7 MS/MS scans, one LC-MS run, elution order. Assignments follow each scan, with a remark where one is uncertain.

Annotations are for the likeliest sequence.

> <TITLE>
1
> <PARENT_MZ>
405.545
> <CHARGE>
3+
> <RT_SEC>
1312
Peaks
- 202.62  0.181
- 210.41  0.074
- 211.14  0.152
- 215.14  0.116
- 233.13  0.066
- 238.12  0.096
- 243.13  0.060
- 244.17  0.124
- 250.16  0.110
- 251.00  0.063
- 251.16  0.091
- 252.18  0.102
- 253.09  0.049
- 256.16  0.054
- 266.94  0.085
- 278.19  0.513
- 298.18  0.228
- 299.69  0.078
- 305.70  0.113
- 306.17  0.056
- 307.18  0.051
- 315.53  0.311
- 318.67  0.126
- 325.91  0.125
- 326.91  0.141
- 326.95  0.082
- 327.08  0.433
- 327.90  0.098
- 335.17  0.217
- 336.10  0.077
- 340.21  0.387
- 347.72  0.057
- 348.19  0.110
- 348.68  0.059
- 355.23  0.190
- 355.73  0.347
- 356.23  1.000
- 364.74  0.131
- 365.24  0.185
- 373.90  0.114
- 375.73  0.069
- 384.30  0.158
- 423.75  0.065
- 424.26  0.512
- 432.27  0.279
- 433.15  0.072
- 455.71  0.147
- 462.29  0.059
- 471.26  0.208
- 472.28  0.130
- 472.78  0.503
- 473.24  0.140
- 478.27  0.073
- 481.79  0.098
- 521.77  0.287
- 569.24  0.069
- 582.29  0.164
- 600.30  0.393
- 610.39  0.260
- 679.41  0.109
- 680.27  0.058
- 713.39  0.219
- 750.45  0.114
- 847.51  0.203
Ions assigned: [(384.30, "y3"), (610.39, "y5"), (305.70, "y5²⁺"), (473.24, "y8²⁺"), (521.77, "y9²⁺"), (679.41, "y6-H3PO4"), (340.21, "y6-H3PO4²⁺"), (750.45, "y7-H3PO4"), (375.73, "y7-H3PO4²⁺"), (847.51, "y8-H3PO4"), (424.26, "y8-H3PO4²⁺"), (472.78, "y9-H3PO4²⁺"), (336.10, "PAS(+79.97) internal"), (433.15, "PPAS(+79.97) internal")]
Sequence: TAPPAS(+79.97)PEAR(+6.02)K(+4.03)
Est. probability: 99%
Cleavages seen: 4 of 10; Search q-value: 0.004; Protein: Chromosome alignment-maintaining phosphoprotein 1 (CHAMP1, Q96JM3)

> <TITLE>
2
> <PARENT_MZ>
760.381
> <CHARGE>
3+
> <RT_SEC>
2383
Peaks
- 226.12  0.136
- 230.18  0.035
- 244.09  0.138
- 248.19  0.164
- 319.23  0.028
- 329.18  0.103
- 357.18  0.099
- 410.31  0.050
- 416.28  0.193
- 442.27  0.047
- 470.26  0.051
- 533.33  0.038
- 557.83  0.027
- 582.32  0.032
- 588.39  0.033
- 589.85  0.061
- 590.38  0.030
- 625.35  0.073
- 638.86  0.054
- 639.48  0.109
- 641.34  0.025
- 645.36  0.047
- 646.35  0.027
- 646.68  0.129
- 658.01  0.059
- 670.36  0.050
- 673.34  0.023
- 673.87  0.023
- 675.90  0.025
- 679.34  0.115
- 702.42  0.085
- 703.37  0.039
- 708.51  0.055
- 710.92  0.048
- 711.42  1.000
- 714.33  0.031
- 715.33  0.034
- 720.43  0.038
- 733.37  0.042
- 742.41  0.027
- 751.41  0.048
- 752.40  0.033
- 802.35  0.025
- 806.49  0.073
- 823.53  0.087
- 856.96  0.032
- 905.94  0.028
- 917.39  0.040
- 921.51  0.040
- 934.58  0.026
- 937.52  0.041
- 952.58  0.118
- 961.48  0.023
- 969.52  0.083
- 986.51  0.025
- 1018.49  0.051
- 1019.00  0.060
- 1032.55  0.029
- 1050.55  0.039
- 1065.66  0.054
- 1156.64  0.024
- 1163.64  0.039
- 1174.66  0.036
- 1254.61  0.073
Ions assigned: [(319.23, "y3"), (416.28, "y4"), (934.58, "y8"), (673.34, "y11²⁺"), (905.94, "y15²⁺"), (1018.49, "y17²⁺"), (679.34, "y17³⁺"), (673.87, "y12-H3PO4²⁺"), (742.41, "y13-H3PO4²⁺"), (856.96, "y15-H3PO4²⁺"), (961.48, "y16-NH3²⁺"), (969.52, "y17-H3PO4²⁺"), (986.51, "y17-CH4SO²⁺"), (226.12, "b3-H2O")]
Sequence: ATAPQTQHVS(+79.97)PM(+15.99)R(+6.02)QVEPPAK(+4.03)
Est. probability: 90%
Cleavages seen: 6 of 19; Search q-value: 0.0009; Protein: Elongation factor 1-delta (EEF1D, P29692)

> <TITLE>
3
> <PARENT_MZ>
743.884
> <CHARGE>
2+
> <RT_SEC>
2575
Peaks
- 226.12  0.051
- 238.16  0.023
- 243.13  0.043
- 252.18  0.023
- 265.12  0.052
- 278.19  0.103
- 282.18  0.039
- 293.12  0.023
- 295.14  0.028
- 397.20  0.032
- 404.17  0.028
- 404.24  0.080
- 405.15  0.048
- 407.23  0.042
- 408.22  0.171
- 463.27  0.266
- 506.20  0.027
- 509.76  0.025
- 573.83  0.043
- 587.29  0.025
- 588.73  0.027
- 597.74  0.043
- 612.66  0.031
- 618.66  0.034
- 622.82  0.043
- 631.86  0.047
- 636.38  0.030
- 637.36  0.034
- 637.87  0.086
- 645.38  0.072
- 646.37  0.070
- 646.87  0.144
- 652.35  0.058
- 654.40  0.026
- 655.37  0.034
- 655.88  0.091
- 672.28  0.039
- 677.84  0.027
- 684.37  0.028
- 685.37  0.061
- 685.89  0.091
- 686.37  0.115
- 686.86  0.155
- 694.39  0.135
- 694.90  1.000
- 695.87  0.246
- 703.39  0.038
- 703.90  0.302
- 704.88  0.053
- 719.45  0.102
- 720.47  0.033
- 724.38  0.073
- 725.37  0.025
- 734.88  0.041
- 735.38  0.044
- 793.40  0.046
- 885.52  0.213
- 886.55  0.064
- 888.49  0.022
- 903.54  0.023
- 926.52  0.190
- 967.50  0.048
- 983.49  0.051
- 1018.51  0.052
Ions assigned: [(252.18, "y2"), (463.27, "y4"), (622.82, "y11²⁺"), (243.13, "b2"), (573.83, "y11-H3PO4²⁺"), (926.52, "b9-H3PO4"), (694.90, "parent-H3PO4²⁺"), (734.88, "parent-H2O²⁺"), (735.38, "parent-NH3²⁺")]
Sequence: LELQGPR(+6.02)GS(+79.97)PNAR(+6.02)
Est. probability: 35%
Could also be: none of these (65%)

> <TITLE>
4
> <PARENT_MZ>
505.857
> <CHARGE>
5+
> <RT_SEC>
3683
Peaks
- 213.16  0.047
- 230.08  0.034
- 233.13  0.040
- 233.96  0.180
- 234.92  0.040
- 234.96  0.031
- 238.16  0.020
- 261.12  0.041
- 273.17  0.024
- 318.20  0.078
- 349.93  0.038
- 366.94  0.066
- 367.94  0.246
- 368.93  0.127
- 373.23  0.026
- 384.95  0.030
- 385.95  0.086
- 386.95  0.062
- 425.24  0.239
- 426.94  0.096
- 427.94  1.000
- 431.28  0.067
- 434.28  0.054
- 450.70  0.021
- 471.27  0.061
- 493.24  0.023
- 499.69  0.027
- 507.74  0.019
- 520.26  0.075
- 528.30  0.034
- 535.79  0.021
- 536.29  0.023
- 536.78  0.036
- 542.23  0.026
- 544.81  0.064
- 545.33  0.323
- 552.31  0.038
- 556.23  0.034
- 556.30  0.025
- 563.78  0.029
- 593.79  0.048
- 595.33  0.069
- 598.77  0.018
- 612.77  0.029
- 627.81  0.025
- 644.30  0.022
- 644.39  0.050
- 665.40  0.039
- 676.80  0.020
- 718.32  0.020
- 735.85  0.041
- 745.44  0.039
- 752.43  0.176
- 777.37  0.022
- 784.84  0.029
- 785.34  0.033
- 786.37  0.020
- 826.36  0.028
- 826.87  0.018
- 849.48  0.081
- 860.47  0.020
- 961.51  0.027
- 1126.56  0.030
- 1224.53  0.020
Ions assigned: [(318.20, "y2"), (431.28, "y3"), (545.33, "y4"), (273.17, "y4²⁺"), (644.39, "y5"), (745.44, "y6"), (373.23, "y6²⁺"), (860.47, "y7"), (213.16, "b2"), (528.30, "y4-NH3"), (536.29, "y9-H3PO4²⁺")]
Sequence: VLATEDR(+6.02)SDHLIQT(+79.97)DTVNLHR(+6.02)
Est. probability: 50%
Could also be: VLATEDR(+6.02)S(+79.97)DHLIQTDTVNLHR(+6.02) (25%); VLAT(+79.97)EDR(+6.02)SDHLIQTDTVNLHR(+6.02) (15%)
The fragments leave the site open.
Protein: Ras-related protein Rab-9A (RAB9A, P51151)

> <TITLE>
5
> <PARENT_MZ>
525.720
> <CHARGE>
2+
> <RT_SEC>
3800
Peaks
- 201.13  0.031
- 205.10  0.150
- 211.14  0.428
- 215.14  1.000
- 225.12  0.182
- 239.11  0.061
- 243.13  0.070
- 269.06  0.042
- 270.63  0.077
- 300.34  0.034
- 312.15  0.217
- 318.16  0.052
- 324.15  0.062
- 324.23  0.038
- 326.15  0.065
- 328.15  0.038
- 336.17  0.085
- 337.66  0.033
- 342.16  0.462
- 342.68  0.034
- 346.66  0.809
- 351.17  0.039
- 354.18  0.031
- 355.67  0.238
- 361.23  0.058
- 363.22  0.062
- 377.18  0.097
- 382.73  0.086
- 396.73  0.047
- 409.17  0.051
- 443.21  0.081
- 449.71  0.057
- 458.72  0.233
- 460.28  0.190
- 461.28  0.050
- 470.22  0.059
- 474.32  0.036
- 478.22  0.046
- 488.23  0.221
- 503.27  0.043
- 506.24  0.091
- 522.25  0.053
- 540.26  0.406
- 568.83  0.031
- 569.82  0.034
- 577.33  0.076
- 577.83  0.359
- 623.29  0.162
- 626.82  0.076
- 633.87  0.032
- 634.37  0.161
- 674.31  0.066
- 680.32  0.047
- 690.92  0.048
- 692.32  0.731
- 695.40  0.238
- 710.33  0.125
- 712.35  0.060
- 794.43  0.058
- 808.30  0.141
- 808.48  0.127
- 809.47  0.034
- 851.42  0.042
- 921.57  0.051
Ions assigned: [(205.10, "y1"), (342.16, "y2"), (443.21, "y3"), (540.26, "y4"), (270.63, "y4²⁺"), (808.30, "y6"), (243.13, "b2"), (324.15, "y2-H2O"), (522.25, "y4-H2O"), (623.29, "y5-H3PO4"), (710.33, "y6-H3PO4"), (355.67, "y6-H3PO4²⁺"), (225.12, "b2-H2O"), (312.15, "b3-H2O"), (215.14, "a2"), (318.16, "PTH-H2O internal"), (336.17, "PTH internal")]
Sequence: EIST(+79.97)PTHW
Est. probability: 80%
Could also be: EIS(+79.97)TPTHW (15%)
The fragments leave the site open.
Protein: Cell division cycle and apoptosis regulator protein 1 (CCAR1, Q8IX12)

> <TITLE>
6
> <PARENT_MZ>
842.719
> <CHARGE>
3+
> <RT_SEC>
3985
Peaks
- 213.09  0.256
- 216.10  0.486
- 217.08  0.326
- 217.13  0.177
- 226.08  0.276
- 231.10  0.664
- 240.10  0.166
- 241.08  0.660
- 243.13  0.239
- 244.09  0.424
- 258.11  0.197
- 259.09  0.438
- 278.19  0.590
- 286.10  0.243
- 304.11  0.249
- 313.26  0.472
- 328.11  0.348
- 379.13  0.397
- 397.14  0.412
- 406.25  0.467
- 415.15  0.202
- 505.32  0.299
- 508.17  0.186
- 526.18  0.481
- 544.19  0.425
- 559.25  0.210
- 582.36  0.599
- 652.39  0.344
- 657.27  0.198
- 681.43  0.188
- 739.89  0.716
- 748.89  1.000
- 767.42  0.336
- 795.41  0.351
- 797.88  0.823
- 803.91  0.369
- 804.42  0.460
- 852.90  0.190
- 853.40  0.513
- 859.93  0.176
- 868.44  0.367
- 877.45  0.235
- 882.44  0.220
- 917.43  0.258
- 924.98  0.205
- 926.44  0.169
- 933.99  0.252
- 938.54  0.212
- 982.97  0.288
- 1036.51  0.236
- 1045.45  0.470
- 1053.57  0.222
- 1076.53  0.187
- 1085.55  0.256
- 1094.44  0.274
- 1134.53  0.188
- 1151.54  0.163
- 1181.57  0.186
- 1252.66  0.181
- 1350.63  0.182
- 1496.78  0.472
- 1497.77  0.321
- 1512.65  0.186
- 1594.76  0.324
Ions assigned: [(313.26, "y2"), (582.36, "y5"), (681.43, "y6"), (1036.51, "y9"), (1151.54, "y10"), (1350.63, "y12"), (1594.76, "y14"), (797.88, "y14²⁺"), (926.44, "y16²⁺"), (982.97, "y17²⁺"), (1134.53, "y20²⁺"), (259.09, "b2"), (938.54, "y9-H3PO4"), (1053.57, "y10-H3PO4"), (1252.66, "y12-H3PO4"), (1496.78, "y14-H3PO4"), (748.89, "y14-H3PO4²⁺"), (852.90, "y15-H2O²⁺"), (853.40, "y15-NH3²⁺"), (877.45, "y16-H3PO4²⁺"), (917.43, "y16-H2O²⁺"), (933.99, "y17-H3PO4²⁺"), (1085.55, "y20-H3PO4²⁺"), (241.08, "b2-H2O"), (328.11, "b3-H2O"), (415.15, "b4-H2O"), (544.19, "b5-H2O"), (657.27, "b6-H2O"), (231.10, "a2"), (213.09, "PD internal"), (216.10, "QD-CO internal"), (217.08, "ES internal"), (240.10, "EQ-H2O internal"), (243.13, "EL internal"), (244.09, "QD internal"), (258.11, "EQ internal"), (286.10, "ESS-H2O internal"), (304.11, "ESS internal"), (559.25, "PFAQD internal")]
Sequence: EESSELEQPFAQDTSS(+79.97)VGPDR(+6.02)K(+4.03)
Est. probability: 40%
Could also be: EESSELEQPFAQDTS(+79.97)SVGPDR(+6.02)K(+4.03) (35%); EESSELEQPFAQDT(+79.97)SSVGPDR(+6.02)K(+4.03) (10%)
The fragments leave the site open.

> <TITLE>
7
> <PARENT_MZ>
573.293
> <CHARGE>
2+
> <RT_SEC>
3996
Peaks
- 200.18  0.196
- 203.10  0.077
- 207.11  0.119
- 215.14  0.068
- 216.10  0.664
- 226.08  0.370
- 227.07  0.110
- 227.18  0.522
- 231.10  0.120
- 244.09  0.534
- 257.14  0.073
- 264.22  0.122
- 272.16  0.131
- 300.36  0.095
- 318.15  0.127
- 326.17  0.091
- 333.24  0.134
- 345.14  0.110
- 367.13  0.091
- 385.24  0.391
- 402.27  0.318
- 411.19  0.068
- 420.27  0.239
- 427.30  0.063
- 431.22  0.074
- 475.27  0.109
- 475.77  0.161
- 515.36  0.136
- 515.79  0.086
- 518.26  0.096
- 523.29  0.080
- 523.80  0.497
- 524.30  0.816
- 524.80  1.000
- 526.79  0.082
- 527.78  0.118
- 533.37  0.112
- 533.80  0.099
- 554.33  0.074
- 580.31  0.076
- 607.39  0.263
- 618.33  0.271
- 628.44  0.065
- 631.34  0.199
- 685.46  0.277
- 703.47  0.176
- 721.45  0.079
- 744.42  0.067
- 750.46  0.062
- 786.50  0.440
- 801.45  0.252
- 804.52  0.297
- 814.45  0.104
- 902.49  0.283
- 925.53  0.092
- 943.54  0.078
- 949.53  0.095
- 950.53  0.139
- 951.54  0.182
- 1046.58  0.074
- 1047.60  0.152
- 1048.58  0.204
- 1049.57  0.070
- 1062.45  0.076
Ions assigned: [(264.22, "y2"), (431.22, "y3"), (518.26, "y4"), (631.34, "y5"), (744.42, "y6"), (801.45, "y7"), (902.49, "y8"), (244.09, "b2"), (345.14, "b3"), (333.24, "y3-H3PO4"), (420.27, "y4-H3PO4"), (533.37, "y5-H3PO4"), (703.47, "y7-H3PO4"), (804.52, "y8-H3PO4"), (226.08, "b2-H2O"), (227.07, "b2-NH3"), (216.10, "a2"), (272.16, "TGL internal")]
Sequence: NETGLLSS(+79.97)IK(+4.03)
Est. probability: 90%
Could also be: NETGLLS(+79.97)SIK(+4.03) (5%)
The fragments leave the site open.
Cleavages seen: 7 of 9; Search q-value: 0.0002; Protein: CTD small phosphatase-like protein 2 (CTDSPL2, Q05D32)

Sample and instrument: Taxon: Homo sapiens. Sample details: strain: Jurkat (CD22BBz CAR clone) co-incubated with NALM6; material: cells; time: 15 min co-incubation; extract: phosphopeptides (TiO2 and Fe-NTA enrichment); fraction: high pH fraction 11. The proteins underwent trypsin digestion. Measured on Q Exactive HF-X (HCD).